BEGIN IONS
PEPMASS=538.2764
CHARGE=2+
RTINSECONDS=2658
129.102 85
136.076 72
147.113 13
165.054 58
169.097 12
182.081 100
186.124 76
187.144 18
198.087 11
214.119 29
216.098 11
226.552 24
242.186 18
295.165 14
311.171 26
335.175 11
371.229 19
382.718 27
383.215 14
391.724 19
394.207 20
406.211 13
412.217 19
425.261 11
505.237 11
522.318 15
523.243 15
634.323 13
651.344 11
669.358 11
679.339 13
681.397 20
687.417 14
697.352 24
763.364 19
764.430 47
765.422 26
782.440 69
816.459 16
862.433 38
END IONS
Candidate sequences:
1. NVVEIDAGMK, confident, 99%
PTMs: none; Elemental formula: C45H78N12O16S; Calculated mass: 1074.5379 Da; Precursor error: +0.3 ppm; Share of listed intensity explained: 27%; Organism: Fervidobacterium pennivorans; Measured neutral mass: 1074.538 Da
What each peak is: 129.102 y1-H2O+ | 147.113 y1+ | 186.124 a2+ | 214.119 b2+ | 335.175 y3+ | 406.211 y4+ | 634.323 y6+ | 763.364 y7+ | 862.433 y8+

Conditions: The sample was obtained from Fervidobacterium pennivorans DSM 9078. Conditions of this sample: strain: DSM 9078; genome: CP003260. Digestion: trypsin. Instrument used: Orbitrap Exploris 480.